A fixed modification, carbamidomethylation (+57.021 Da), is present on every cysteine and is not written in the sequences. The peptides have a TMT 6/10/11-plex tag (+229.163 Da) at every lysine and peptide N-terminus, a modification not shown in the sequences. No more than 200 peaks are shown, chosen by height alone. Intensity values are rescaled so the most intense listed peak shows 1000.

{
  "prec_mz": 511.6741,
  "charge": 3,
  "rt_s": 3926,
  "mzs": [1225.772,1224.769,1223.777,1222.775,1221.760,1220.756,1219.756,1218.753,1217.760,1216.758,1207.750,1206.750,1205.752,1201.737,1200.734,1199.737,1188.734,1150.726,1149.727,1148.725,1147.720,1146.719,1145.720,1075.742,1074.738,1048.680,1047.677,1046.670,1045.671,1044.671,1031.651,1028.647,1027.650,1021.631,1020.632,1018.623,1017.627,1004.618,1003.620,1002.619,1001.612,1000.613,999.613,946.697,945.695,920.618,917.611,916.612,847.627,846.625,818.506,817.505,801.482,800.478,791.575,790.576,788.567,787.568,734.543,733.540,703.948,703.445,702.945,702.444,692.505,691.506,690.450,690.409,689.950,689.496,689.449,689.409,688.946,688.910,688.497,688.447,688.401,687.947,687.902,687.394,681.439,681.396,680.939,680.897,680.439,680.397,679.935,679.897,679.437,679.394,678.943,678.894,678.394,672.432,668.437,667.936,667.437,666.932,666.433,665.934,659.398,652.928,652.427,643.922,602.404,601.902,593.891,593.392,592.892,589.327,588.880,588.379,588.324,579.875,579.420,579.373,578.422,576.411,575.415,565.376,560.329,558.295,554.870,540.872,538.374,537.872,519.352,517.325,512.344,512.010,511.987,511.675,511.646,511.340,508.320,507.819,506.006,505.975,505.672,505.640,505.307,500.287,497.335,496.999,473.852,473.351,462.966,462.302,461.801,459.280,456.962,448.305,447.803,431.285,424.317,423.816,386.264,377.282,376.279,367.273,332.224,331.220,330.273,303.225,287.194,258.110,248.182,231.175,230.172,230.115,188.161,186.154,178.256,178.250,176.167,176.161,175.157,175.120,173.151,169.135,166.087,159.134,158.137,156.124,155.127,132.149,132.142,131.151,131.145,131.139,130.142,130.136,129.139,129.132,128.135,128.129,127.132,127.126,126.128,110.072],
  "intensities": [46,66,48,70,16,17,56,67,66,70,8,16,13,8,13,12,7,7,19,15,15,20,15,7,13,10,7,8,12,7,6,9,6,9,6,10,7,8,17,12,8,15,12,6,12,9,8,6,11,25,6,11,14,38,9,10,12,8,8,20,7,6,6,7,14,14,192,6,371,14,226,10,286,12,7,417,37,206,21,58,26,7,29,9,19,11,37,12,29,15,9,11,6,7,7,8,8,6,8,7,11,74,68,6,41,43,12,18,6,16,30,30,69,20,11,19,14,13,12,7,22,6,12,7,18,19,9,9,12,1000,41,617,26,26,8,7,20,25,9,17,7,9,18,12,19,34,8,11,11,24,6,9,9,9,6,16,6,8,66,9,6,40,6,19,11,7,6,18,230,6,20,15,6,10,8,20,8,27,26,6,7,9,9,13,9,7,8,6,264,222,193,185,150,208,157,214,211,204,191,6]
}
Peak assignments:
ion	m/z
reporter	126.128
reporter	127.126
reporter	127.132
reporter	128.129
reporter	128.135
reporter	129.132
reporter	129.139
reporter	130.136
reporter	130.142
reporter	131.139
reporter	131.145
reporter	131.151
reporter 13C	132.142
reporter 13C	132.149
cleaved tag	230.172
cleaved tag 13C	231.175
a(1)	303.225
b(1)	331.220
b(1) 13C	332.224
y(2)^2	367.273
y(1)	376.279
y(1) 13C	377.282
y(3)^2	423.816
y(3)^2 13C	424.317
a(2)	431.285
b(2)	459.280
y(4)^2	473.351
y(4)^2 13C	473.852
prec-H2O^3	505.672
prec^3	511.675
prec^3 13C	512.010
prec^3 13C2	512.344
y(5)^2	537.872
y(5)^2 13C	538.374
a(3)	560.329
b(6)^2	579.373
b(6)^2 13C	579.875
b(3)	588.324
b(3) 13C	589.327
y(6)-H2O^2	592.892
y(6)-NH3^2	593.392
y(6)-NH3^2 13C	593.891
y(6)^2	601.902
y(6)^2 13C	602.404
a(4)	659.398
b(4)	687.394
b(4) 13C	688.401
y(2)	733.540
y(2) 13C	734.543
b(5)	800.478
b(5) 13C	801.482
y(3)	846.625
y(3) 13C	847.627
y(4)	945.695
y(4) 13C	946.697
y(5)	1074.738
y(5) 13C	1075.742
Call: TQEVLKK, almost certain, 99%
Chemical formula: C61[13C]12H128N13[15N]3O18; Calculated monoisotopic mass: 1531.9906 Da; Mass error: +6.4 ppm; Backbone bonds with an ion: 6 of 6; Precursor neutral mass: 1532.000 Da; Residues whose order the peaks leave open: none

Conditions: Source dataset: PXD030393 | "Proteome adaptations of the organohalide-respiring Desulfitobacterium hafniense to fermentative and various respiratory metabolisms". This one is from Desulfitobacterium hafniense DCB-2. Sample details: strain: DCB-2; material: cells; extract: OFF-Gel peptide fraction; fraction: 11. Digestion: trypsin. The instrument in this experiment was Orbitrap Fusion Lumos; ions were fragmented by HCD.